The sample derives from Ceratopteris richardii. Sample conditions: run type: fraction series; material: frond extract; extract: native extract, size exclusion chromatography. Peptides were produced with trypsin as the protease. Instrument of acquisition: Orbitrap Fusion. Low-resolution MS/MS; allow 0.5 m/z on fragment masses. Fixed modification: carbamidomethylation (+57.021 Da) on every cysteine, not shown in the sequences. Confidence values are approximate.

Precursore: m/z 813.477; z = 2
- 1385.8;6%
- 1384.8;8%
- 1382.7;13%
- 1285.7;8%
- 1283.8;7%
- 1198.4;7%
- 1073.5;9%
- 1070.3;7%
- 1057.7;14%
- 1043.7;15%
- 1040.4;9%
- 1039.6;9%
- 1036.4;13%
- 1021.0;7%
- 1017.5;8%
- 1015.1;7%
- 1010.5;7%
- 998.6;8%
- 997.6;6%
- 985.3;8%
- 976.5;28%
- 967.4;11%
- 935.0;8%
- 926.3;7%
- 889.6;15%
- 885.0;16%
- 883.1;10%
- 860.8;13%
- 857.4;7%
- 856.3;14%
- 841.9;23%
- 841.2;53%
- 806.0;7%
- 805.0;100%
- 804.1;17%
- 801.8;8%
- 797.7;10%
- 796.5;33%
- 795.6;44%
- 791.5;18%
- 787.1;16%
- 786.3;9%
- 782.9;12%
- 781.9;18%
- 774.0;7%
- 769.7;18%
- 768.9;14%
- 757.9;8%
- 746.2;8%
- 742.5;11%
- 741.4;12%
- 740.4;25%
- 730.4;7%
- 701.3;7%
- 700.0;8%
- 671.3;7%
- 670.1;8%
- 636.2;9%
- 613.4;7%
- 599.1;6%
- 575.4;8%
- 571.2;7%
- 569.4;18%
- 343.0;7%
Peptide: KIVSSTGALSLPEVPK (prob. 0.99)
Chemical formula: C73H128N18O23
Calculated monoisotopic mass: 1624.9400 Da
Matched intensity: 13%
Backbone bonds with an ion: 7 of 15
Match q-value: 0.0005
Annotated peaks:
ion	m/z
y5	569.4
y7	769.7
y10	1010.5
b11-H2O	1039.6
b11	1057.7
b13	1283.8
y13	1285.7
b14	1382.7
y14	1384.8
y14 iso1	1385.8